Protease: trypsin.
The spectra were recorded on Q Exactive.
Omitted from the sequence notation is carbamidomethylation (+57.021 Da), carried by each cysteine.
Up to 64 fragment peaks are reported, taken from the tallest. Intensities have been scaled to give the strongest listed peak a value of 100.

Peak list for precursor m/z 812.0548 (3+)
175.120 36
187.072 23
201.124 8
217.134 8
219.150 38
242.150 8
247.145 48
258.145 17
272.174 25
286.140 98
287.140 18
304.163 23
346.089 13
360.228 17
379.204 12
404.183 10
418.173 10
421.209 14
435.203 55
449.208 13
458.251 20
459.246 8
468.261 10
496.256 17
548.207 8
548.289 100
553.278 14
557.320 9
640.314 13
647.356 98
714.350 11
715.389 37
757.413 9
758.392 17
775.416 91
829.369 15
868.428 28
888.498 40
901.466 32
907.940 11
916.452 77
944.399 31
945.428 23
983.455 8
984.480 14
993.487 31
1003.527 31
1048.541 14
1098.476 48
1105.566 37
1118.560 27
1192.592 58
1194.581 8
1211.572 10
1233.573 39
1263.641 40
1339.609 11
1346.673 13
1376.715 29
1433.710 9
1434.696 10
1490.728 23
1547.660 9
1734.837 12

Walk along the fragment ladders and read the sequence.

The precursor at m/z 812.0548 with charge 3+ has a neutral mass of 2433.143 Da.

y ions: C-terminus first, starting mass water plus a proton (19.018):
y1 175.120: +156.102 = R
y2 304.163: +129.043 = E
y3 435.203: +131.040 = M
y4 548.289: +113.086 = L/I
y5 647.356: +99.067 = V
y6 775.416: +128.060 = Q
y7 888.498: +113.082 = L/I
y8 1003.527: +115.029 = D
y9 1118.560: +115.033 = D
y10 1233.573: +115.013 = D
y11 1346.673: +113.100 = L/I
y12 1433.710: +87.037 = S
y13 1490.728: +57.018 = G
y15 1734.837: +244.109 = tentatively F + P, or L/I + M, order unknown
From the final y ion to the whole peptide (MH+): 699.31 = residues not identified by this step

b ladder, starting at 1.007 for a proton, read from the N-terminus:
b 187.072: +186.065 = tentatively W, or A + D, or E + G, order unknown
b 286.140: +99.068 = V
b 449.208: +163.068 = Y

The complement of y 1734.837 lies 251.11 from b 449.208: tentatively H + N, order unknown

Sequence with mass gaps: <gap 186.065>VY<gap 251.11><gap 244.109>GSLDDDLQVLMER. L is written for L/I.

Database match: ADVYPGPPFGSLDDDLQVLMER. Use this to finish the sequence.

AD accounts for the 186.065 gap (calc. 186.064).
PGP accounts for the 251.11 gap (calc. 251.127).
PF accounts for the 244.109 gap (calc. 244.121).
Its calculated mass is 2433.152 Da, and the precursor gives 2433.143.

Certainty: 99%
Annotated peaks: y1 175.120 | b2 187.072 | int(SL) 201.124 | int(LQ) 242.150 | a3 258.145 | b3 286.140 | y2-17 287.140 | y2 304.163 | int(DDD) 346.089 | y6-18^2 379.204 | y3-17 418.173 | a4 421.209 | y3 435.203 | b4 449.208 | int(PGPPF) 496.256 | y4 548.289 | int(PGPPFG) 553.278 | y5 647.356 | y6-18 757.413 | y6-17 758.392 | y6 775.416 | y7 888.498 | y16-17^2 907.940 | y16^2 916.452 | b10-18 983.455 | y18-18^2 984.480 | y18^2 993.487 | y8 1003.527 | y9 1118.560 | y10 1233.573 | y11 1346.673 | y12 1433.710 | y13 1490.728 | y15 1734.837